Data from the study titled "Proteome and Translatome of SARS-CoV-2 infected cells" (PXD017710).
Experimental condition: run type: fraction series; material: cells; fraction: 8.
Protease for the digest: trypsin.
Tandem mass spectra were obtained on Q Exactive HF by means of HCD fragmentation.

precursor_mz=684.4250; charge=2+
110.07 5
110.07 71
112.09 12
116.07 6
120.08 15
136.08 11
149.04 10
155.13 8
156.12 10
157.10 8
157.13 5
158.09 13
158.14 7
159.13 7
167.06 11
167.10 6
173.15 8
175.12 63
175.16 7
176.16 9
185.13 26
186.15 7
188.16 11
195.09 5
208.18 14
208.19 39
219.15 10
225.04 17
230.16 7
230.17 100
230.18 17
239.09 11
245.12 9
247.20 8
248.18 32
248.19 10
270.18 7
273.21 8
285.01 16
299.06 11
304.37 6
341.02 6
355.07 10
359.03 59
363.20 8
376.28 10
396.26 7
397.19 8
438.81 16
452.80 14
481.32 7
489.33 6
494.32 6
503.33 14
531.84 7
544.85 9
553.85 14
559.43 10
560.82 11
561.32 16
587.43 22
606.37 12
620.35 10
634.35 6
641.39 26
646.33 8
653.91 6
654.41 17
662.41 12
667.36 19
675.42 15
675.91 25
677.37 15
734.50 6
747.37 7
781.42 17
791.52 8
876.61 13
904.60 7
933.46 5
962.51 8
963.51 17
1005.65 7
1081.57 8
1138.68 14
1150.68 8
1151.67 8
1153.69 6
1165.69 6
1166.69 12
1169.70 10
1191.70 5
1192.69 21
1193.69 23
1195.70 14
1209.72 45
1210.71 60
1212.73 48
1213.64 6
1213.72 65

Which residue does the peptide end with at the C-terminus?
Arginine, i.e. R.

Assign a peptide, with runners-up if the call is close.
(tmt)-K(tmt)FGLTTSR
Confidence in the match: 99%
Not ruled out: none

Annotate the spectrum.
Imm-R-NH3 = 112.09 | Imm-F = 120.08 | y1-NH3 = 158.09 | y1 = 175.12 | whole tag = 230.17 | y2-NH3 = 245.12 | y3 = 363.20 | b4 2+ = 452.80 | b5-H2O 2+ = 494.32 | b5 2+ = 503.33 | b6-H2O 2+ = 544.85 | b6 2+ = 553.85 | a1 = 559.43 | b1 = 587.43 | y6 = 634.35 | precursor-H2O 2+ = 675.42 | precursor-NH3 2+ = 675.91 | b2 = 734.50 | y7 = 781.42 | b3 = 791.52 | a4 = 876.61 | b4 = 904.60 | b5 = 1005.65

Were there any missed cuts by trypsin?
Cleavage did not occur after K1; the total is 1.

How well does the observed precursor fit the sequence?
Theoretical m/z = 684.4242, thus error = +1.2 ppm.